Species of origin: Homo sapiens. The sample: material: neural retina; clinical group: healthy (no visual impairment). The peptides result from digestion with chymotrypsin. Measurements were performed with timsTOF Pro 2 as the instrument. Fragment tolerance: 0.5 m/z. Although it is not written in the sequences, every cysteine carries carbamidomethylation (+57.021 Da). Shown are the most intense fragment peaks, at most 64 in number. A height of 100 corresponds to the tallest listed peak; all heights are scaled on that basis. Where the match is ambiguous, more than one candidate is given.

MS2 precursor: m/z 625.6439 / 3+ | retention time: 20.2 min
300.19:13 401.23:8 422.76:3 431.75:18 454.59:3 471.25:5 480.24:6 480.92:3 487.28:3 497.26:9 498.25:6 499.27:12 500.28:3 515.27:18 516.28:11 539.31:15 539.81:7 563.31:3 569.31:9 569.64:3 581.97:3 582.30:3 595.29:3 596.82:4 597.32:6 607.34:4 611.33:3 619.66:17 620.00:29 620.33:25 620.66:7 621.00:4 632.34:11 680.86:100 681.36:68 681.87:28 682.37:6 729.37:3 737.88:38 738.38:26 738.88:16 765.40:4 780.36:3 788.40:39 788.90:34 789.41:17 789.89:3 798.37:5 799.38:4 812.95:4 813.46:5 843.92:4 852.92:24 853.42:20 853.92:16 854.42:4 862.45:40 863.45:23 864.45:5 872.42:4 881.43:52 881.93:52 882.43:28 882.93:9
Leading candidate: LGETNPADSKPGTIRGDF
Probability correct: 99%
Mods: none
Elemental formula: C80H127N23O29
Monoisotopic mass: 1873.9170 Da
Matched intensity: 49%
Cleavages seen: 11 of 17
Observed mass: 1873.910 Da
Termini: one end was not made by the enzyme
Order taken from the database: S9-K10, G12-T13, I14-F18
Peak identities: 300.19 (b3) | 401.23 (b4) | 431.75 (y8++) | 497.26 (b5-H2O) | 515.27 (b5) | 539.31 (y10++) | 569.31 (y16+++) | 595.29 (b6-NH3) | 596.82 (y11++) | 607.34 (y5) | 620.00 (parent-H2O+++) | 632.34 (y12++) | 680.86 (y13++) | 737.88 (y14++) | 765.40 (y7) | 788.40 (y15++) | 798.37 (b8) | 852.92 (y16++) | 862.45 (y8) | 863.45 (y8 M+1) | 881.43 (y17++)